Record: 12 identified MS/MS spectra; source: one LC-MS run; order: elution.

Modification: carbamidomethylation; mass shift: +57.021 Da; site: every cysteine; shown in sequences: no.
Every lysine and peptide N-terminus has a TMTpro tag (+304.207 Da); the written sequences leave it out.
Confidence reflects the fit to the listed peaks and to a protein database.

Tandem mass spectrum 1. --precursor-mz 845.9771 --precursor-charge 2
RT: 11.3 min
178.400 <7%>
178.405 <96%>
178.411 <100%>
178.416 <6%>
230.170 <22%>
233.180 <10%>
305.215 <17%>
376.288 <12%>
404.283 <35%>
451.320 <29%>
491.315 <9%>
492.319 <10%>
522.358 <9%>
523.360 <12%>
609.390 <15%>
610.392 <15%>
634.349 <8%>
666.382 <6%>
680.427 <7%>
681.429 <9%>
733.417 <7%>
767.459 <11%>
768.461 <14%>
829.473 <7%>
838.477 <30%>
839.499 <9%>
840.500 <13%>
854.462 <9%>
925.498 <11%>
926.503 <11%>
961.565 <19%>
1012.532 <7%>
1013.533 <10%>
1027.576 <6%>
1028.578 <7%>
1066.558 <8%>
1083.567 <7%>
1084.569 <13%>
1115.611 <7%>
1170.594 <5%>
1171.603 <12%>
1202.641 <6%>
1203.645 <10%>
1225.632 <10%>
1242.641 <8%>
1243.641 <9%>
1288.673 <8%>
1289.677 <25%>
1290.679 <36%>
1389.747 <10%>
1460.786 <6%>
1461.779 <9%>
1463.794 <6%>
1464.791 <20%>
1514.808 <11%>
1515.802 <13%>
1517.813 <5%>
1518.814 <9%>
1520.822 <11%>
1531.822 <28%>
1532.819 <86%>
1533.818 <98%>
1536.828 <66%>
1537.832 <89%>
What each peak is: 451.320 is y1 +K | 522.358 is y2 +A | 609.390 is y3 +S | 680.427 is y4 +A | 767.459 is y5 +S | 404.283 is b1 +V | 491.315 is b2 +S | 376.288 is a1 | 305.215 is cleaved tag
Top candidate: VSSSSTASASAK [0.90]
Cleavages seen: 7 of 11; Organism: Homo sapiens

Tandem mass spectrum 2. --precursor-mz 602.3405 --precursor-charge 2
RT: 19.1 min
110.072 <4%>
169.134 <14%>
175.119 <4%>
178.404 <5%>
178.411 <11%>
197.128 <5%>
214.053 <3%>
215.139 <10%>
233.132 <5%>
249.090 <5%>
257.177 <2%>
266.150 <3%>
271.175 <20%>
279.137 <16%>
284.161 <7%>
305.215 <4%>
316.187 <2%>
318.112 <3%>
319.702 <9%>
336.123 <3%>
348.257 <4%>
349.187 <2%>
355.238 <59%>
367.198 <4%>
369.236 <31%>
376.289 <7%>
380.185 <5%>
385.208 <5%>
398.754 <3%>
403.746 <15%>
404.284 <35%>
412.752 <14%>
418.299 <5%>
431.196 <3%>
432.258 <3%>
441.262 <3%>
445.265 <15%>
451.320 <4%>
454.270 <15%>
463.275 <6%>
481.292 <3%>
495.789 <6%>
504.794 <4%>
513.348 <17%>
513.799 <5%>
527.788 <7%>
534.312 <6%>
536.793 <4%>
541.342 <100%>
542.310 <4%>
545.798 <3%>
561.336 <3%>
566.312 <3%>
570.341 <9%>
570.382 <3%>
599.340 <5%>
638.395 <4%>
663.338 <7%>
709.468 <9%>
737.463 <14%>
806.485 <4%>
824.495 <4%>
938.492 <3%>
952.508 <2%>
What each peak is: 279.137 is y2 +M[Oxidation]I | 380.185 is y3 +T | 663.338 is y6 +PVS | 404.284 is b1 +V | 541.342 is b2 +H | 638.395 is b3 +P | 737.463 is b4 +V | 369.236 is b4^2 | 824.495 is b5 +S | 412.752 is b5^2 | 463.275 is b6^2 +T | 536.793 is b7^2 +M[Oxidation] | 215.139 is y2-64 | 316.187 is y3-64 | 599.340 is y6-64 | 806.485 is b5-18 | 403.746 is b5-18^2 | 454.270 is b6-18^2 | 527.788 is b7-18^2 | 376.289 is a1 | 513.348 is a2 | 709.468 is a4 | 570.341 is prec-64^2 | 169.134 is internal PV-28 | 197.128 is internal PV | 249.090 is internal TM[Oxidation] | 266.150 is internal PVS-18 | 284.161 is internal PVS | 318.112 is internal STM[Oxidation]-18 | 336.123 is internal STM[Oxidation] | 385.208 is internal PVST | 110.072 is imm(H) | 305.215 is cleaved tag
Top candidate: VHPVSTM[Oxidation]I [0.99]
Cleavages seen: 7 of 7; Organism: Homo sapiens

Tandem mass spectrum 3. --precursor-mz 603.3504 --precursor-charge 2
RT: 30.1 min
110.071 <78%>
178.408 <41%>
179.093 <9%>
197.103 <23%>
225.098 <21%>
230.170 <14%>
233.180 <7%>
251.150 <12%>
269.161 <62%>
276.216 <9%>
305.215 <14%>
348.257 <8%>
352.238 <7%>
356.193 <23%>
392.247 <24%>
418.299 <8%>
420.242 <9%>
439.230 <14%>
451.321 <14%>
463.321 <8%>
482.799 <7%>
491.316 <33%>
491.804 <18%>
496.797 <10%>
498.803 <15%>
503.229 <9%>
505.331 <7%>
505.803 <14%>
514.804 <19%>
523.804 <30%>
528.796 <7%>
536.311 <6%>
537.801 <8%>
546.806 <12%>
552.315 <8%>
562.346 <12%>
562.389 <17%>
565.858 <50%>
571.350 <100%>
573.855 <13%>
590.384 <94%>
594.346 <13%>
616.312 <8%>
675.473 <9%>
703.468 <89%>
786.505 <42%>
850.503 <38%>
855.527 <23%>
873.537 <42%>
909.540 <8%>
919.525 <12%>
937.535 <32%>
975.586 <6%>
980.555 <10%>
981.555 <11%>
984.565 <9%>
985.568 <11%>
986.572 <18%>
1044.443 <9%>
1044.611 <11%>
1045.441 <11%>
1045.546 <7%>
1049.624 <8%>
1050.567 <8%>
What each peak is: 269.161 is y2 +HL | 356.193 is y3 +S | 503.229 is y4 +M[Oxidation] | 616.312 is y5 +L | 392.247 is b1 +S | 491.316 is b2 +V | 590.384 is b3 +V | 703.468 is b4 +L | 850.503 is b5 +M[Oxidation] | 937.535 is b6 +S | 537.801 is b7^2 +H | 251.150 is y2-18 | 439.230 is y4-64 | 552.315 is y5-64 | 786.505 is b5-64 | 873.537 is b6-64 | 919.525 is b6-18 | 528.796 is b7-18^2 | 463.321 is a2 | 562.389 is a3 | 675.473 is a4 | 909.540 is a6 | 571.350 is prec-64^2 | 594.346 is prec-18^2 | 197.103 is internal SH-28 | 225.098 is internal SH | 110.071 is imm(H) | 305.215 is cleaved tag
Top candidate: SVVLM[Oxidation]SHL [0.99]
Cleavages seen: 7 of 7; Organism: Homo sapiens

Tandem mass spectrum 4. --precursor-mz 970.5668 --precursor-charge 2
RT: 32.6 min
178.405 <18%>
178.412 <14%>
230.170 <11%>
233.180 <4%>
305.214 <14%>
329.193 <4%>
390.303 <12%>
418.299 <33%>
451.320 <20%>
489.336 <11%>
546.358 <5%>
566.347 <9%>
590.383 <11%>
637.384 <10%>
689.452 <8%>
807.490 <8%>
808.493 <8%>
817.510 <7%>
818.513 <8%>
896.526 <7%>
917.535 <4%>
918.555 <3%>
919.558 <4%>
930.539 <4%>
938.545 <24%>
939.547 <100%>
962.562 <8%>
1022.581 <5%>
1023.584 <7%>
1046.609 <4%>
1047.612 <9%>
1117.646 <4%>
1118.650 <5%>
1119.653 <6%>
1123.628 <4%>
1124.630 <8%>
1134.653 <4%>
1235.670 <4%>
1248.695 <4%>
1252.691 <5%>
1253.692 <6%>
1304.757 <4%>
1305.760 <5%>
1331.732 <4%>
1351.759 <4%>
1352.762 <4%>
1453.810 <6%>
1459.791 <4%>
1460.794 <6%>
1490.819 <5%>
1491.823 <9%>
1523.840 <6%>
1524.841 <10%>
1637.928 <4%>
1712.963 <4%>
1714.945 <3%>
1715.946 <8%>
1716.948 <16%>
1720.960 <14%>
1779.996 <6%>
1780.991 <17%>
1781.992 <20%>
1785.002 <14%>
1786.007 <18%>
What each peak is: 451.320 is y1 +K | 566.347 is y2 +D | 637.384 is y3 +A | 807.490 is y5 +GL | 1022.581 is y7 +SQ | 1123.628 is y8 +T | 418.299 is b1 +I | 489.336 is b2 +A | 590.383 is b3 +T | 689.452 is b4 +V | 817.510 is b5 +Q | 918.555 is b6 +T | 917.535 is y6-18 | 390.303 is a1 | 305.214 is cleaved tag | 808.493 is y5 M+1 | 919.558 is b6 M+1
Top candidate: IATVQTSQGLADK [0.99]
Cleavages seen: 10 of 12; Organism: Homo sapiens

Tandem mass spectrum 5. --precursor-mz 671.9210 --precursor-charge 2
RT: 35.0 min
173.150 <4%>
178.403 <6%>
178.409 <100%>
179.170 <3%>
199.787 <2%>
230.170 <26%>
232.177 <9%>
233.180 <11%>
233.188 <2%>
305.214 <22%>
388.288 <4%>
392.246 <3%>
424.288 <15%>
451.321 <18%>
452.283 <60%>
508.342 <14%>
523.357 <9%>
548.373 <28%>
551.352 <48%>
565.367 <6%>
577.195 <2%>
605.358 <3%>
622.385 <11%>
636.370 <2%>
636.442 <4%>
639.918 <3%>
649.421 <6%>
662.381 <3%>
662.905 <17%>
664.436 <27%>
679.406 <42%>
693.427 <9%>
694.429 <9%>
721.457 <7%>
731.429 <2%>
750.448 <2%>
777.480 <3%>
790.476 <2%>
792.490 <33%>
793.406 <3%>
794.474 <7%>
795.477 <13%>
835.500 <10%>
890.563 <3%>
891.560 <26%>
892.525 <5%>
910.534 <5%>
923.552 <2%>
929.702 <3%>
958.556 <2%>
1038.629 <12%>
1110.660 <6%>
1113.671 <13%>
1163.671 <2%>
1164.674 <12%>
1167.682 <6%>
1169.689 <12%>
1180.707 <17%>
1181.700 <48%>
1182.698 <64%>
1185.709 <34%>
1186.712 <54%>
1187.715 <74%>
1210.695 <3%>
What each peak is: 451.321 is y1 +K | 508.342 is y2 +G | 622.385 is y3 +N | 679.406 is y4 +G | 792.490 is y5 +I | 891.560 is y6 +V | 452.283 is b1 +F | 551.352 is b2 +V | 664.436 is b3 +I | 721.457 is b4 +G | 835.500 is b5 +N | 892.525 is b6 +G | 605.358 is y3-17 | 662.381 is y4-17 | 424.288 is a1 | 523.357 is a2 | 636.442 is a3 | 305.214 is cleaved tag
Top candidate: FVIGNGK [0.99]
Cleavages seen: 6 of 6; Organism: Homo sapiens

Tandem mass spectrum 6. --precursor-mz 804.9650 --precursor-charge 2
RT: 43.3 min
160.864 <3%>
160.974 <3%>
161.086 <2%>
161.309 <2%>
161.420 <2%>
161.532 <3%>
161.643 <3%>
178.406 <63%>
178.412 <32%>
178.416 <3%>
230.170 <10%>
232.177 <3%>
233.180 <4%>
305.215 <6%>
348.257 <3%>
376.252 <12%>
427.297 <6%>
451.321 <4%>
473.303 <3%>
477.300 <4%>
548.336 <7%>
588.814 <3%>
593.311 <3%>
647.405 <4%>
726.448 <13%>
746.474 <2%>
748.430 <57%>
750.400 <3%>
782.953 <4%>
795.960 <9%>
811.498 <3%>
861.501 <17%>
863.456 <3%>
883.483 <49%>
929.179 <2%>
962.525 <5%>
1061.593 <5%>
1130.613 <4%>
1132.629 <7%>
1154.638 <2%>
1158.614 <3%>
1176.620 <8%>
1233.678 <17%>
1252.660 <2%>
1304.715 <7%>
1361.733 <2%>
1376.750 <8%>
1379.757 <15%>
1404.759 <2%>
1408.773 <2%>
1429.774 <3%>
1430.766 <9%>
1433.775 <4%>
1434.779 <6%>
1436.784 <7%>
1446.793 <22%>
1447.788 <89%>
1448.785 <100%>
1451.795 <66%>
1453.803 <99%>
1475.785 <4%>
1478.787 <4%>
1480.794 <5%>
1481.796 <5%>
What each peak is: 451.321 is y1 +K | 726.448 is y4 +GAF | 863.456 is y5 +D[Cation:Na] | 962.525 is y6 +V | 1061.593 is y7 +V | 1132.629 is y8 +A | 1233.678 is y9 +T | 376.252 is b1 +A | 477.300 is b2 +T | 548.336 is b3 +A | 647.405 is b4 +V | 746.474 is b5 +V | 883.483 is b6 +D[Cation:Na] | 1158.614 is b9 +GAF | 348.257 is a1 | 1130.613 is a9 | 795.960 is prec-18^2 | 305.215 is cleaved tag
Top candidate: ATAVVDGAFK with a sodium ion in place of a proton (+21.982 Da) (unlocalised) [0.90]
Organism: Homo sapiens

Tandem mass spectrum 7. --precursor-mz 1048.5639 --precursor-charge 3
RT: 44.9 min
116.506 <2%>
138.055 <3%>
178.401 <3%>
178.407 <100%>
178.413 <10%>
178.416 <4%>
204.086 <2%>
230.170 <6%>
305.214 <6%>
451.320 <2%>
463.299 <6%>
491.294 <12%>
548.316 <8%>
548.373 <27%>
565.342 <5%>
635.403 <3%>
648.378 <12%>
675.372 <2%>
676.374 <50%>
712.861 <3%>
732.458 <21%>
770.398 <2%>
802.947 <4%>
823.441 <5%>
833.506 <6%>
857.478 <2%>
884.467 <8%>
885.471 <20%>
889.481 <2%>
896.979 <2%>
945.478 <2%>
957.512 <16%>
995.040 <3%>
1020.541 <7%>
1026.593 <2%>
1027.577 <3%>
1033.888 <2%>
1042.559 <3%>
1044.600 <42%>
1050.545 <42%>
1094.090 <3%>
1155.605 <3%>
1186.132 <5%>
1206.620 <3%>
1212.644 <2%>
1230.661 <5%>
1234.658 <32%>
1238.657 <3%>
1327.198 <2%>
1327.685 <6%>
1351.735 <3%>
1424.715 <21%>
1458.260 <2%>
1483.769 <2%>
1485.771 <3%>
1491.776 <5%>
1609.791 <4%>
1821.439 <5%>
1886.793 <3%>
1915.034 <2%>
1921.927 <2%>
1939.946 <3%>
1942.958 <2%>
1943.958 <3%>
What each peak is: 451.320 is y1 +K | 548.373 is y2 +P | 635.403 is y3 +S | 732.458 is y4 +P | 833.506 is y5 +T | 1044.600 is y7 +PN | 1230.661 is y9 +AD | 770.398 is y12^2 +PPD | 896.979 is y14^2 +PR | 995.040 is y16^2 +PV | 1094.090 is y18^2 +PT | 1186.132 is y20^2 +PS | 1234.658 is y21^2 +P | 823.441 is y21^3 | 1327.198 is y23^2 +GQ | 491.294 is b1 +W | 548.316 is b2 +G | 676.374 is b3 +Q | 957.512 is b6 +PPS | 1155.605 is b8 +PT | 1351.735 is b10 +PV | 802.947 is b12^2 +PR | 1050.545 is b17^2 | 1206.620 is b20^2 +PNT | 1026.593 is y7-18 | 1027.577 is y7-17 | 1212.644 is y9-18 | 1327.685 is y10-18 | 463.299 is a1 | 648.378 is a3 | 1042.559 is prec-18^3 | 305.214 is cleaved tag
Top candidate: WGQPPSPTPVPRPPDADPNTPSPK [0.99]
Cleavages seen: 15 of 23; Organism: Homo sapiens

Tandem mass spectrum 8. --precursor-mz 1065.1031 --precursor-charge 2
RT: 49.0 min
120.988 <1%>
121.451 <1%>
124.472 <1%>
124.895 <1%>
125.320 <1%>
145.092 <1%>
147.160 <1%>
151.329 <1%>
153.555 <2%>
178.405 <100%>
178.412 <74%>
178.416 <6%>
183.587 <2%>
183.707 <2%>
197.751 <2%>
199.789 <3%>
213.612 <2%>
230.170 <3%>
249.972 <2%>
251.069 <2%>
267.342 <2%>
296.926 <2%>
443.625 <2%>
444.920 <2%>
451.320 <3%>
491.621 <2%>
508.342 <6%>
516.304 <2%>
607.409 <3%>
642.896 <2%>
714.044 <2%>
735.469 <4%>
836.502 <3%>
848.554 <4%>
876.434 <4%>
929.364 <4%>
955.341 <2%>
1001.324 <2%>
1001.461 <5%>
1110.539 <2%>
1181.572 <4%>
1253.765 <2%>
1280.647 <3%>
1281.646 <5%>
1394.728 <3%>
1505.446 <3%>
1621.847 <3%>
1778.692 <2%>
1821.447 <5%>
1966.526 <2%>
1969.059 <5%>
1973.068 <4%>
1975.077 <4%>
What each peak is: 451.320 is y1 +K | 508.342 is y2 +G | 607.409 is y3 +V | 735.469 is y4 +Q | 848.554 is y5 +I | 876.434 is b7 | 1110.539 is b9 +AY | 1181.572 is b10 +A | 1280.647 is b11 +V | 1281.646 is b11 M+1
Top candidate: GPGGTSDAYAVIQVGK at M+1 [0.90]
Cleavages seen: 8 of 15; Organism: Homo sapiens

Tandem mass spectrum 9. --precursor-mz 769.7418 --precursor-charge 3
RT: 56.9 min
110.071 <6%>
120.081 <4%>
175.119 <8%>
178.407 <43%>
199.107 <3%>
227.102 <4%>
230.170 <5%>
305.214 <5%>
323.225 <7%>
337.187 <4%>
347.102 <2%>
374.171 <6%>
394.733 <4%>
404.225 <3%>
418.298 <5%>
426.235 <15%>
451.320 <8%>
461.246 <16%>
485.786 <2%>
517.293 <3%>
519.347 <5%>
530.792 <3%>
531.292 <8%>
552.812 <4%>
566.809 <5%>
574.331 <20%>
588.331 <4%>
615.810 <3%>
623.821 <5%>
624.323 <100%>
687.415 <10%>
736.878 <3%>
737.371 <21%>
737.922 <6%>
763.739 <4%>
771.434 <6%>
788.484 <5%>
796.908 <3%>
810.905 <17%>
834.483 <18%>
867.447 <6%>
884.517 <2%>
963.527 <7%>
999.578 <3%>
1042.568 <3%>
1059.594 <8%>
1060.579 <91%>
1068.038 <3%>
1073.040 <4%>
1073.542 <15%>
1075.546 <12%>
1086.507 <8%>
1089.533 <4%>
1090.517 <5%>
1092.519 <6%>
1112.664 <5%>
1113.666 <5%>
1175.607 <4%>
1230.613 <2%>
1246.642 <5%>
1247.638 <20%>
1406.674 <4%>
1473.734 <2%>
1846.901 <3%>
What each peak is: 175.119 is y1 +R | 404.225 is y4 +GAT | 461.246 is y5 +G | 574.331 is y6 +I | 687.415 is y7 +I | 834.483 is y8 +F | 963.527 is y9 +Q[Deamidated] | 1060.579 is y10 +P | 530.792 is y10^2 | 1175.607 is y11 +D | 1246.642 is y12 +A | 623.821 is y12^2 | 1406.674 is y13 +C | 1846.901 is y17 | 394.733 is b4^2 | 531.292 is b6^2 +IC | 566.809 is b7^2 +A | 1247.638 is b8 +D | 624.323 is b8^2 | 1473.734 is b10 +PQ[Deamidated] | 737.371 is b10^2 | 810.905 is b11^2 +F | 867.447 is b12^2 +I | 1042.568 is y10-18 | 771.434 is b4-17 | 884.517 is b5-17 | 1230.613 is b8-17 | 615.810 is b8-17^2 | 763.739 is prec-18^3 | 199.107 is internal PT | 227.102 is internal PQ[Deamidated] | 347.102 is internal CAD | 374.171 is internal PQ[Deamidated]F | 120.081 is imm(F) | 305.214 is cleaved tag
Top candidate: RPTEICADPQ[Deamidated]FIIGGATR [0.99]
Cleavages seen: 13 of 17; Organism: Homo sapiens

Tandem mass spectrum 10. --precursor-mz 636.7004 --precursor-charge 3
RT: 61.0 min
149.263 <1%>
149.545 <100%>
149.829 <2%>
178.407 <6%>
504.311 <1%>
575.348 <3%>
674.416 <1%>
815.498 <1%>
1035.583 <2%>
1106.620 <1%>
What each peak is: 815.498 is y7 | 1035.583 is y9 +GY | 1106.620 is y10 +A | 504.311 is b2 +AQ | 575.348 is b3 +A | 674.416 is b4 +V
Top candidate: AQAVQAGYEVTVLVR [0.90]
Cleavages seen: 6 of 14; Organism: Homo sapiens

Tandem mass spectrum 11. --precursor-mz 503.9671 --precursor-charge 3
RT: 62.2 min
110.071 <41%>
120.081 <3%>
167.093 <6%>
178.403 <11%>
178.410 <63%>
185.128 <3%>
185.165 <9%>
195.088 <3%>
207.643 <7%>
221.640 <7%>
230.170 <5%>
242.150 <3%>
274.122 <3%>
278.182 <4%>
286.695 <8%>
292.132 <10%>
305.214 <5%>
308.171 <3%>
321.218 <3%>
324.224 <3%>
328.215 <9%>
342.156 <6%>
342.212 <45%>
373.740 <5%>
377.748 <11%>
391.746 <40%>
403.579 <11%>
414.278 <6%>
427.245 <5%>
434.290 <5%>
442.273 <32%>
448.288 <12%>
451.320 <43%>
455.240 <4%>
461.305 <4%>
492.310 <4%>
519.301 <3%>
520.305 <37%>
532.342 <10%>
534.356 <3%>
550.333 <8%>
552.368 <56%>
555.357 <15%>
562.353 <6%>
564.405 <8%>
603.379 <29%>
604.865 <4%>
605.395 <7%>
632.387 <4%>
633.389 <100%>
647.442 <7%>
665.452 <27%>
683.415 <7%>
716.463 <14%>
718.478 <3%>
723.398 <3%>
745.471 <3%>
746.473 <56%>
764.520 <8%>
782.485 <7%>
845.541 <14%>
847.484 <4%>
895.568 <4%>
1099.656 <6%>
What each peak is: 442.273 is b1 +H | 221.640 is b1^2 | 555.357 is b2 +L | 278.182 is b2^2 | 683.415 is b3 +Q | 342.212 is b3^2 | 782.485 is b4 +V | 391.746 is b4^2 | 895.568 is b5 +I | 448.288 is b5^2 | 1099.656 is b7 +FG | 550.333 is b7^2 | 414.278 is a1 | 308.171 is internal GHL | 342.156 is internal FGH | 455.240 is internal IFGH | 110.071 is imm(H) | 120.081 is imm(F) | 305.214 is cleaved tag
Top candidate: HLQVIFGHLAA [0.95]
Cleavages seen: 6 of 10

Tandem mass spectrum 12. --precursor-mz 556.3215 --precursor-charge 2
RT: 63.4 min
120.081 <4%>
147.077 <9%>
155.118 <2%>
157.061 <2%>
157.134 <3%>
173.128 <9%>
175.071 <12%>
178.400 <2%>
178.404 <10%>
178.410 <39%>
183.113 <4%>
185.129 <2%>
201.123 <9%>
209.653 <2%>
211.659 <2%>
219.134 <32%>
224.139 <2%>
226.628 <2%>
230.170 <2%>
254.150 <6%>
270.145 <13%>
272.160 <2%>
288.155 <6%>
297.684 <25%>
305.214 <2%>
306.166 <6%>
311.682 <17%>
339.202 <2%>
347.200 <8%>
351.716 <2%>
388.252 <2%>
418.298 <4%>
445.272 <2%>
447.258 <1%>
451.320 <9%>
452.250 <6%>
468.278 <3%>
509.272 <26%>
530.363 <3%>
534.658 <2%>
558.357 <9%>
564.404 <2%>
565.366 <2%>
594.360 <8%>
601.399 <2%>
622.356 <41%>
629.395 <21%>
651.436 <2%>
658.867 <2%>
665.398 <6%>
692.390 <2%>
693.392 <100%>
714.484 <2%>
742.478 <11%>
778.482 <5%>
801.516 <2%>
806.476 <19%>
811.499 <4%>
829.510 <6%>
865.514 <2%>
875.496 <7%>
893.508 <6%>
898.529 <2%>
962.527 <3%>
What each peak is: 219.134 is y2 +SL | 306.166 is y3 +S | 452.250 is b1 +M[Oxidation] | 509.272 is b2 +G | 622.356 is b3 +L | 693.392 is b4 +A | 806.476 is b5 +L | 893.508 is b6 +S | 201.123 is y2-18 | 288.155 is y3-18 | 445.272 is b2-64 | 558.357 is b3-64 | 629.395 is b4-64 | 742.478 is b5-64 | 829.510 is b6-64 | 875.496 is b6-18 | 962.527 is b7-18 | 594.360 is a3 | 665.398 is a4 | 778.482 is a5 | 865.514 is a6 | 147.077 is internal SS-28 | 157.061 is internal SS-18 | 157.134 is internal LA-28 | 175.071 is internal SS | 185.129 is internal LA | 254.150 is internal ALS-18 | 272.160 is internal ALS | 305.214 is cleaved tag
Top candidate: M[Oxidation]GLALSSL [0.99]
Cleavages seen: 6 of 7; Organism: Homo sapiens

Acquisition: The sample was prepared from Homo sapiens. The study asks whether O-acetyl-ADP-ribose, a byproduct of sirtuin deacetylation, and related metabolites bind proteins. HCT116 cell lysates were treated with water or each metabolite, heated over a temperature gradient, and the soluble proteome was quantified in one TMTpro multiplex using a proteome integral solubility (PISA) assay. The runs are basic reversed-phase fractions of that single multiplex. Experimental condition: strain: HCT116; material: cell lysate; extract: soluble fraction after 48-58 °C heat gradient; multiplexed treatments: water control, O-acetyl-ADP-ribose, ADP-ribose, nicotinamide, NAD, AMP (1 mM each). Cleaved with trypsin. Acquisition: HCD on Orbitrap Fusion Lumos.